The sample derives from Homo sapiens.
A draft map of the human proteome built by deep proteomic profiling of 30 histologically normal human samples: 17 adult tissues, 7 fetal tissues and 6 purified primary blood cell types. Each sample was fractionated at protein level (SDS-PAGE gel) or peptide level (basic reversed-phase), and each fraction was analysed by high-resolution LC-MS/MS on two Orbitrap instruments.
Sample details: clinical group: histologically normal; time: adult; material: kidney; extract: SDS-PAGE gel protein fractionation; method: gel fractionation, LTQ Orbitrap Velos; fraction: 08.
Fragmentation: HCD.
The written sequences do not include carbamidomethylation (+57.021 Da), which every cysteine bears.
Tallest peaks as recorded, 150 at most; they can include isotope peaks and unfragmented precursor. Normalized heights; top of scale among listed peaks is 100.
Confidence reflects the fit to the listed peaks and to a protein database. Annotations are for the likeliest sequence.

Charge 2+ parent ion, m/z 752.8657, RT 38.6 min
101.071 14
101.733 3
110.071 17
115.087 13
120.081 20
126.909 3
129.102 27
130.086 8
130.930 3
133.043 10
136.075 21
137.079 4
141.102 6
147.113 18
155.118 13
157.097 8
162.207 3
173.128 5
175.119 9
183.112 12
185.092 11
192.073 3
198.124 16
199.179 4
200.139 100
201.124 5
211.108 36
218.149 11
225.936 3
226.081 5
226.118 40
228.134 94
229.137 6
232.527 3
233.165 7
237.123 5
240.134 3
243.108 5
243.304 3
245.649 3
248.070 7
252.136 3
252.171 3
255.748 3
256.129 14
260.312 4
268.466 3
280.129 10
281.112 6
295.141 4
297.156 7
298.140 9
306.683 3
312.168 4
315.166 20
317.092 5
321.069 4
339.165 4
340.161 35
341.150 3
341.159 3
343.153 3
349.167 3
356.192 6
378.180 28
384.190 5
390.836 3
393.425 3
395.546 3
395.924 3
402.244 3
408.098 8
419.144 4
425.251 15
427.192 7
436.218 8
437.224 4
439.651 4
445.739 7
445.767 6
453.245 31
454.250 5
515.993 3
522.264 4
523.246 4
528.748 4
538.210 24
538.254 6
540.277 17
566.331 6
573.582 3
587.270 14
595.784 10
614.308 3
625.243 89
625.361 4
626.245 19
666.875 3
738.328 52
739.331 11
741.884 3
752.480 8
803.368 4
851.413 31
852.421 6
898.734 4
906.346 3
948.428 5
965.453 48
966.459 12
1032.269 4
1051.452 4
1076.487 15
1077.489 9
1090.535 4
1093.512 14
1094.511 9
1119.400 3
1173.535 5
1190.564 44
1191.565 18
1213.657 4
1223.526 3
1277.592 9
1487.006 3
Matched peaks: y1 at 147.113, y2 at 218.149, y3 at 378.180, y4 at 538.210, y5 at 625.243, y6 at 738.328, y7 at 851.413, y8 at 965.453, y9 at 1093.512, y10 at 1190.564, y10²⁺ at 595.784, y11 at 1277.592, b2 at 228.134, b3 at 315.166, b5 at 540.277, y1-H2O at 129.102, y1-NH3 at 130.086, y2-NH3 at 201.124, y8-NH3 at 948.428, y9-NH3 at 1076.487, y9-H2O²⁺ at 538.254, y10-NH3 at 1173.535, y10-NH3²⁺ at 587.270, b2-NH3 at 211.108, b3-H2O at 297.156, b3-NH3 at 298.140, b5-H2O at 522.264, b5-NH3 at 523.246, a2 at 200.139, internal SP-CO at 157.097, internal SP at 185.092, internal PQ-CO at 198.124, internal PQ at 226.118, internal QN at 243.108, internal SC at 248.070, internal CC at 321.069, internal PQN at 340.161, internal QNL at 356.192, internal SCC at 408.098, internal SPQN at 427.192, internal PQNL at 453.245, internal PQNLI at 566.331, imm. Q at 101.071, imm. C(cam) at 133.043, b2 isotope at 229.137, internal PQNL isotope at 454.250, y5 isotope at 626.245, y6 isotope at 739.331, y7 isotope at 852.421, y8 isotope at 966.459, y9-NH3 isotope at 1077.489, y9 isotope at 1094.511, y10 isotope at 1191.565
ID: NLSPQNLISCCAK - firm
Modifications: only the fixed ones
Elemental formula: C61H105N19O21S2
Monoisotopic mass: 1503.7174 Da
Error: -0.4 ppm
From protein: Tubulointerstitial nephritis antigen (TINAG, Q9UJW2)
Location: 267-279
Organism: Homo sapiens
Order taken from the database: N1-L2